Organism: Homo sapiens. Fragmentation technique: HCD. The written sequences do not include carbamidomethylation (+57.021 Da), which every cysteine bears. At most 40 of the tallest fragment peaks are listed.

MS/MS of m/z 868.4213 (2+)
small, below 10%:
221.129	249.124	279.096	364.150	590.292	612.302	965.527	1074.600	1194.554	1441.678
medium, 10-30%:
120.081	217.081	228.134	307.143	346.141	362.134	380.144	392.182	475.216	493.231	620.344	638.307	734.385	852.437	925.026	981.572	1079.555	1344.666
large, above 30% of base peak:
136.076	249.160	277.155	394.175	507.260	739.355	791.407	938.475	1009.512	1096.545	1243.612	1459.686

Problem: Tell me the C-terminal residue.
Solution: K = lysine.

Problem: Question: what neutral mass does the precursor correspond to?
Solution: Mass (neutral) 1734.828 Da, computed as (m/z − 1.00728) × 2.

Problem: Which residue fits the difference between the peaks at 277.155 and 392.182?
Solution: That is a gap of 115.027, so it matches aspartate (D) (residue mass 115.027).

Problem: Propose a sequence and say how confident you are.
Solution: LYDTFSAFGNILSCK
ID confidence: firm, 99%

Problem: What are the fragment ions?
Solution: y2 307.143; y3 394.175; y4 507.260; y5 620.344; y6 734.385; y7 791.407; y8 938.475; y9 1009.512; y10 1096.545; y11 1243.612; y12 1344.666; y13 1459.686; b2 277.155; b3 392.182; b4 493.231; y13-H2O 1441.678; b4-H2O 475.216; a2 249.160; internal DT 217.081; internal TF-CO 221.129; internal NI 228.134; internal TF 249.124; internal YD 279.096; internal DTF-H2O 346.141; internal YDT-H2O 362.134; internal DTF 364.150; internal YDT 380.144; F immonium 120.081; Y immonium 136.076

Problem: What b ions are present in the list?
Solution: b2, b3 and b4.